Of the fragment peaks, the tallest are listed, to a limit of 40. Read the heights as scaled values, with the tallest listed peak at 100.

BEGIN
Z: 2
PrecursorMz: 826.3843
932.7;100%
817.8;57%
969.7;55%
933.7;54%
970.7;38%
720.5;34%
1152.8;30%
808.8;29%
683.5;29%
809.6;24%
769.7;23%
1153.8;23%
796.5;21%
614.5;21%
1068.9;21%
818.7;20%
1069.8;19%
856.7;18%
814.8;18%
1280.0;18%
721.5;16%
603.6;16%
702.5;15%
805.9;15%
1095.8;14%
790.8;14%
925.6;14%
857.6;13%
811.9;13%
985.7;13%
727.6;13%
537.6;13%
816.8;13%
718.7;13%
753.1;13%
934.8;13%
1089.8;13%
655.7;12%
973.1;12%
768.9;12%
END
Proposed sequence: DTDDHVLELYEFR [99%]
PTMs: none; Intensity explained: 34%; Backbone bonds with an ion: 7 of 12; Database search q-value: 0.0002
Matched peaks: parent-H2O++ at 817.8 | y7 at 969.7 | y7 13C at 970.7 | b6 at 683.5 | b7 at 796.5 | y4 at 614.5 | y8 at 1068.9 | y6 at 856.7 | y9++ at 603.6 | b8 at 925.6 | y5 at 727.6 | y11++ at 718.7

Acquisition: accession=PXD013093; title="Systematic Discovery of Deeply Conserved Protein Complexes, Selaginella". Sample organism: Selaginella moellendorffii. Conditions of this sample: run type: fraction series; material: green tissue; extract: native protein extract, size exclusion chromatography; fraction: SEC fraction 05. Proteins were cut into peptides with trypsin. For these measurements the instrument was Orbitrap Fusion Lumos. Low-resolution MS/MS; allow 0.5 m/z on fragment masses.